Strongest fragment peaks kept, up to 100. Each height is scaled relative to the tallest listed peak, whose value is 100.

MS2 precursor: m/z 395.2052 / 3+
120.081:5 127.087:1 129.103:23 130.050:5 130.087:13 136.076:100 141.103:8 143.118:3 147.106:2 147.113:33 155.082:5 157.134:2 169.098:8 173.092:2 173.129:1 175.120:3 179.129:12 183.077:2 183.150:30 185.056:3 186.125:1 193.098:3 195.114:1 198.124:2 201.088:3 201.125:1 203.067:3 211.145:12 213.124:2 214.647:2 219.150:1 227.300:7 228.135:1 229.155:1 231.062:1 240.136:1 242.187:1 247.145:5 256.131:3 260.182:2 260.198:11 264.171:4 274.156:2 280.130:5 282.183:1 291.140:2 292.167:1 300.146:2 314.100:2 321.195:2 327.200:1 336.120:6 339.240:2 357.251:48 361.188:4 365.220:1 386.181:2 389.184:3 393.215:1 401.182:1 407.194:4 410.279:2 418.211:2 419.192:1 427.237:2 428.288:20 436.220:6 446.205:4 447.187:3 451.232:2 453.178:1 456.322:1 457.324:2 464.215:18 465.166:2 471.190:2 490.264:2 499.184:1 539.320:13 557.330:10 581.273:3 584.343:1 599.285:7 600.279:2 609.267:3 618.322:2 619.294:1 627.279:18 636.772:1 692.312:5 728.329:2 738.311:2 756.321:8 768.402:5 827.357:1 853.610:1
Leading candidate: KYDGYEAPIK (prob. 99%)
Modifications: none; Elemental formula: C55H82N12O17; Precursor error: +1.4 ppm; Matched intensity: 78%; Bonds covered: 8 of 9; Observed mass: 1182.594 Da; Residues the ladder does not order: K1-Y2
Annotated peaks: y1-H2O+ 129.103, y1-NH3+ 130.087, imm(Y) 136.076, int AP-CO 141.103, y1+ 147.113, int AP 169.098, int EA-CO 173.092, y3++ 179.129, int EA-H2O 183.077, int PI-CO 183.150, int EA 201.088, int PI 211.145, y4++ 214.647, y2-H2O+ 242.187, y2+ 260.198, a2+ 264.171, b2-H2O+ 274.156, int API 282.183, b2+ 292.167, int YDG 336.120, y3-H2O+ 339.240, y3+ 357.251, b3-H2O+ 389.184, b3+ 407.194, y4-H2O+ 410.279, y4+ 428.288, a4+ 436.220, b4-H2O+ 446.205, b4-NH3+ 447.187, b4+ 464.215, int DGYE 465.166, int YDGY 499.184, y5-H2O+ 539.320, y5+ 557.330, a5+ 599.285, b5-H2O+ 609.267, b5+ 627.279, a6+ 728.329, b6-H2O+ 738.311, b6+ 756.321, b7+ 827.357

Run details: The sample was prepared from Arabidopsis thaliana. Experimental condition: strain: Col-0; material: seedlings, 7-day-old; extract: streptavidin pull-down of biotinylated proteins, on-bead trypsin digest. Cleaved with trypsin. The instrument in this experiment was Orbitrap Exploris 480; ions were fragmented by HCD.